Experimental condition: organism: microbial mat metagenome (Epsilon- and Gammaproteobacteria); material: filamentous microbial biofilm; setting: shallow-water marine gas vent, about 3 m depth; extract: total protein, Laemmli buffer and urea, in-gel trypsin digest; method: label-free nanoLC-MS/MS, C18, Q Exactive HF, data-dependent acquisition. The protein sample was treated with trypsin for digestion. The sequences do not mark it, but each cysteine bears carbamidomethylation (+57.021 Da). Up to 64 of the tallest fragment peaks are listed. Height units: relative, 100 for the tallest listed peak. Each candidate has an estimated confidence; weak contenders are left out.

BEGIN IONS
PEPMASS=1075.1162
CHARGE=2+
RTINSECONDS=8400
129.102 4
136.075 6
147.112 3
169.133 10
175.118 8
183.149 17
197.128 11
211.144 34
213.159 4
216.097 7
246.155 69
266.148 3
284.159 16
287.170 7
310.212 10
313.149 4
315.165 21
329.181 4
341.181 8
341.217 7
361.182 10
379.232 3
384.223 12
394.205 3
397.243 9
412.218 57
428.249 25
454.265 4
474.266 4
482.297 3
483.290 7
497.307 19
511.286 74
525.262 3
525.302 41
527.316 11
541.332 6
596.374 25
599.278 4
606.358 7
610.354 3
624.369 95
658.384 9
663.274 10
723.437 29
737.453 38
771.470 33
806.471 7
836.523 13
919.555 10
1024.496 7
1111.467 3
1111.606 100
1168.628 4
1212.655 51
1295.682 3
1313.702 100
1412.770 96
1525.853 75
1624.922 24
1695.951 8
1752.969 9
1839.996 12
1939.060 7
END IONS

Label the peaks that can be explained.
y_1+ +R 175.118
y_2+ +A 246.155
y_3+ +D 361.182
y_4+ +L 474.266
y_6+ +AL 658.384
y_7+ +I 771.470
y_10+ +PQD 1111.606
y_11+ +T 1212.655
y_12+ +T 1313.702
y_13+ +V 1412.770
y_14+ +I 1525.853
y_15+ +V 1624.922
y_16+ +A 1695.951
y_17+ +G 1752.969
y_18+ +S 1839.996
b_2+ +IP 211.144
b_3+ +V 310.212
b_4+ +S 397.243
b_5+ +G 454.265
b_6+ +A 525.302
b_7+ +V 624.369
b_8+ +I 737.453
b_9+ +V 836.523
y_12-H2O+ 1295.682
b_4-H2O+ 379.232
b_7-H2O+ 606.358
b_10-H2O+ 919.555
a_2+ 183.149
a_6+ 497.307
a_7+ 596.374
int(PV-CO) 169.133
int(PV) 197.128
int(VI) 213.159
int(SGA) 216.097
int(PVS-H2O) 266.148
int(PVS) 284.159
int(VSGA) 315.165
int(PVSG) 341.181
int(GAVI) 341.217
int(PVSGA) 412.218
int(PVSGAV) 511.286
int(PQDIA) 525.262

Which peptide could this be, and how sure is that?
- IPVSGAVIVTTPQDIALLDAR [secure, 99%]

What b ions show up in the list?
b2, b3, b4, b5, b6, b7, b8 and b9.